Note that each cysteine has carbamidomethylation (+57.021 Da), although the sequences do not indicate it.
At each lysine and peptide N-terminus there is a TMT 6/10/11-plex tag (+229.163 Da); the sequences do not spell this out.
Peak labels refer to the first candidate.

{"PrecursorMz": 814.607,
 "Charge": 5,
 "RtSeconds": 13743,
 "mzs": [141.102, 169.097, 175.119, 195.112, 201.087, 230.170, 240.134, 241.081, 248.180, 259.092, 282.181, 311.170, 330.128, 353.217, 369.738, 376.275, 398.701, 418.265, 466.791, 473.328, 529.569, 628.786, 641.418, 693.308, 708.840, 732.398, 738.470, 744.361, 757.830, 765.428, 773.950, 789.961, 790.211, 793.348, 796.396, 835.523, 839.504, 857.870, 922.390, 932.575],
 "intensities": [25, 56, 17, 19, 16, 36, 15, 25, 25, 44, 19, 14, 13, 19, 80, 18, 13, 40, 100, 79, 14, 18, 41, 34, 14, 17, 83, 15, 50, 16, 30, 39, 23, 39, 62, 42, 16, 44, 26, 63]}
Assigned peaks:
141.102	internal PA-CO
169.097	internal PA
195.112	internal PP
201.087	internal AE
230.170	cleaved tag
240.134	internal AAP
241.081	internal EE-H2O
259.092	internal EE
282.181	internal PAI
311.170	internal AAPA
330.128	internal AEE
353.217	internal PAIA
369.738	y5 2+
376.275	y1
398.701	b6-H3PO4 2+
418.265	y6 2+
466.791	y7 2+
473.328	y2
628.786	b10 2+
641.418	y4
693.308	b11 2+
708.840	b12-H3PO4 2+
738.470	y5
744.361	b13-H3PO4 2+
757.830	b12 2+
793.348	b13 2+
796.396	b6-H3PO4
835.523	y6
857.870	b14 2+
922.390	b15 2+
932.575	y7
Candidate sequences: {"AM[+15.9949]HAAS[+79.9663]PPPAEEAEEEEAAAAASPAIAAPAPPPPAPK picked at isotope +2": 0.90}
Modified residues: oxidation on M2 and phosphorylation on S6 | Theoretical neutral mass: 4065.9801 Da | Intensity explained: 85% | Cleavages seen: 12 of 36 | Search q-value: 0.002 | Protein's organism: Chlamydomonas reinhardtii | Observed mass: 4067.999 Da (M+2 peak) | Order not shown by the fragments: A1-A10, E16-A30, P34-A35

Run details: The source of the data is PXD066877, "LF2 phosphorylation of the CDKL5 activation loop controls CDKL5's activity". The sample comes from Chlamydomonas reinhardtii. Conditions of this sample: method: TMT 6-plex, Q Exactive Plus. Digestion enzyme: trypsin. The experiment used HCD for fragmentation.